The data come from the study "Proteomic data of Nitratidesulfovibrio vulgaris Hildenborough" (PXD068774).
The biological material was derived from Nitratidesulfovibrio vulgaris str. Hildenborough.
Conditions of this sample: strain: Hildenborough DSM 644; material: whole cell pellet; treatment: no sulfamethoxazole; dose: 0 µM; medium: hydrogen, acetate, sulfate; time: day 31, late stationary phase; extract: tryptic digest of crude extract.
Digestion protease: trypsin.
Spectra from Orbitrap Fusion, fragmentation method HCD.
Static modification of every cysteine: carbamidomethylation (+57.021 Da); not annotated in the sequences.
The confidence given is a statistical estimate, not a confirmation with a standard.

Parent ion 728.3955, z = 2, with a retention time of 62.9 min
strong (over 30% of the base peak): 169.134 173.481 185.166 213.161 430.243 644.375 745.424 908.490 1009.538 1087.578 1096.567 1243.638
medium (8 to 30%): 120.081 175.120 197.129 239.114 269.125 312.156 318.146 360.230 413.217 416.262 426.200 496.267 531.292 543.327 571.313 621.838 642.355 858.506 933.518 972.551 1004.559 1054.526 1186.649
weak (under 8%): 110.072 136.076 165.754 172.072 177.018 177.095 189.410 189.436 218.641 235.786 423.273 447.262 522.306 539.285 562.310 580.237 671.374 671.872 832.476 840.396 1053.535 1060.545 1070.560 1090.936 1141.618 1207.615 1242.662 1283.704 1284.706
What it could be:
  VIFSTYTTIPSAR	99%
Formula: C67H106N16O20
Mass error: -0.3 ppm
Matched intensity: 55%
Bonds covered: 9 of 12
Species: Nitratidesulfovibrio vulgaris
Residues the ladder does not order: V1-I2, P10-A12
Interpreted peaks: immonium F 120.08, immonium Y 136.08, y1 175.12, a2 185.17, b2 213.16, b3 360.23, y4-NH3 413.22, y4 430.24, b4 447.26, y9-H2O²⁺ 496.27, y5 543.33, y6 644.38, y7 745.42, y8 908.49, y9 1009.54, y10 1096.57, y11 1243.64
Probable co-eluting peptide: GNPVDNLTIDQLR, charge 2, m/z 727.88; its peaks: b2 172.07, b3 269.13, y3 416.26, y4 531.29, y7 858.51, y8 972.55, y9 1087.58, y10 1186.65, y11 1283.70